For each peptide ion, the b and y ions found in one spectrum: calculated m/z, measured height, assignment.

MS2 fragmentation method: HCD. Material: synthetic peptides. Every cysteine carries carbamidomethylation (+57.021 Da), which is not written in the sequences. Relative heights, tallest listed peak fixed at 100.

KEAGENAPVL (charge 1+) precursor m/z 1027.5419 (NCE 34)
231.170 3 y2
258.145 8 b2
328.223 46 y3
329.182 14 b3
386.203 5 b4
399.260 6 y4
515.246 31 b5
629.289 30 b6
700.326 100 b7
797.379 13 b8
896.447 25 b9

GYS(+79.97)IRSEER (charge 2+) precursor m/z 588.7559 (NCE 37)
175.119 74 y1
221.092 5 b2
304.162 100 y2
338.672 10 y5(2+)
395.214 39 y6(2+)
433.204 7 y3
520.236 44 y4
789.421 3 y6

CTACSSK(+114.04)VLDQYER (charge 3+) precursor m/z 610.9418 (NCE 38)
175.119 35 y1
262.086 23 b2
304.162 9 y2
333.123 20 b3
467.225 20 y3
493.153 9 b4
580.185 4 b5
582.804 1 y8(2+)
595.283 77 y4
667.217 2 b6
710.310 85 y5
823.394 100 y6
909.355 1 b7
922.463 54 y7
1164.601 7 y8
1251.633 5 y9
1338.665 6 y10

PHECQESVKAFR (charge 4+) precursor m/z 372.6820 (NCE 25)
175.119 13 y1
182.584 2 b3(2+)
197.116 5 y3(2+)
235.119 84 b2
261.163 21 y4(2+)
262.600 11 b4(2+)
310.698 10 y5(2+)
322.187 28 y2
326.629 6 b5(2+)
354.214 70 y6(2+)
375.522 2 y9(3+)
391.150 4 b6(2+)
393.224 100 y3
418.735 58 y7(2+)
434.666 2 b7(2+)
464.223 7 y11(3+)
482.764 12 y8(2+)
521.319 47 y4
524.192 14 b4
562.779 4 y9(2+)
620.388 5 y5
652.251 8 b5
707.420 6 y6
781.293 1 b6
836.462 1 y7
868.325 1 b7

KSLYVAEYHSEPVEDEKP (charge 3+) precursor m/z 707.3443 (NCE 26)
116.071 42 y1
216.134 7 b2
244.166 13 y2
329.218 7 b3
373.208 15 y3
492.282 10 b4
546.280 17 b9(2+)
589.796 10 b10(2+)
591.350 8 b5
654.317 32 b11(2+)
665.302 7 y11(2+)
702.843 13 b12(2+)
752.378 27 b13(2+)
765.341 5 y13(2+)
791.430 10 b7
813.399 18 y7
814.876 15 y14(2+)
816.899 23 b14(2+)
874.412 73 b15(2+)
896.407 17 y15(2+)
938.934 100 b16(2+)
952.949 10 y16(2+)
954.493 13 b8
996.465 27 y17(2+)
1002.981 27 b17(2+)
1029.474 12 y9
1307.627 8 b11

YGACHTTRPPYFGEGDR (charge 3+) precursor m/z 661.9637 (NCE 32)
175.119 35 y1
221.092 31 b2
292.129 17 b3
347.167 12 y3
452.160 4 b4
470.712 2 y8(2+)
474.211 10 b8(2+)
519.238 17 y9(2+)
522.738 4 b9(2+)
533.231 8 y5
571.264 4 b10(2+)
597.289 12 y10(2+)
647.812 38 y11(2+)
652.796 4 b11(2+)
680.300 12 y6
690.266 4 b6
698.336 100 y12(2+)
766.866 85 y13(2+)
843.363 4 y7
846.881 38 y14(2+)
847.873 15 b15(2+)
882.400 17 y15(2+)
905.386 8 b16(2+)
910.910 31 y16(2+)
940.416 10 y8
947.415 8 b8
1037.469 27 y9

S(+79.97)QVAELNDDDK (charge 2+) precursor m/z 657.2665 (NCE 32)
147.113 15 y1
262.140 15 y2
296.064 16 b2
377.167 10 y3
395.133 16 b3
492.194 8 y4
606.237 17 y5
719.321 31 y6
848.363 29 y7
919.400 100 y8
1018.469 31 y9

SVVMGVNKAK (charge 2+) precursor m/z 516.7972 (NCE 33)
147.113 22 y1
187.108 86 b2
218.150 5 y2
286.176 39 b3
346.245 7 y3
374.213 10 y7(2+)
423.747 29 y8(2+)
460.288 11 y4
473.281 2 y9(2+)
559.356 9 y5
616.378 88 y6
747.418 100 y7
846.487 77 y8
886.482 3 b9

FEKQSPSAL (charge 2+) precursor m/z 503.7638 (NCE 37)
132.102 100 y1
203.139 48 y2
277.118 23 b2
290.171 6 y3
310.656 5 b5(2+)
359.182 6 b6(2+)
387.224 29 y4
402.698 3 b7(2+)
405.213 8 b3
438.217 8 b8(2+)
474.256 17 y5
533.272 23 b4
620.304 37 b5
730.409 29 y7
804.389 6 b7
859.452 6 y8
875.426 5 b8

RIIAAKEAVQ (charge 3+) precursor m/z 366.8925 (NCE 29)
147.076 87 y1
246.145 4 y2
270.192 27 b2
327.227 2 b6(2+)
383.277 23 b3
391.748 43 b7(2+)
427.266 100 b8(2+)
454.314 35 b4
476.801 7 b9(2+)
525.351 80 b5
574.320 4 y5
645.357 4 y6
653.446 32 b6
716.394 1 y7
782.488 11 b7
853.525 5 b8

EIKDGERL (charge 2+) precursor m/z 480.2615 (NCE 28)
132.102 24 y1
243.134 100 b2
359.198 59 y6(2+)
414.714 41 b7(2+)
415.740 28 y7(2+)
474.267 41 y4
589.294 72 y5
717.389 45 y6
828.421 7 b7

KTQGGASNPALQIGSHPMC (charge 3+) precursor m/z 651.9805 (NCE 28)
179.048 25 y1
230.150 1 b2
310.089 3 y2
358.208 2 b3
372.685 15 b8(2+)
401.173 3 y7(2+)
407.142 42 y3
421.212 36 b9(2+)
456.730 29 b10(2+)
465.202 2 y8(2+)
513.272 15 b11(2+)
521.744 4 y9(2+)
543.289 5 b6
544.201 6 y4
577.302 10 b12(2+)
605.789 9 y11(2+)
630.321 14 b7
631.233 7 y5
633.844 7 b13(2+)
688.254 81 y6
744.363 100 b8
774.400 3 b16(2+)
801.338 47 y7
888.446 4 b18(2+)
912.453 46 b10
929.397 28 y8
1025.537 16 b11
1042.481 30 y9
1113.518 2 y10
1153.596 9 b12
1210.571 1 y11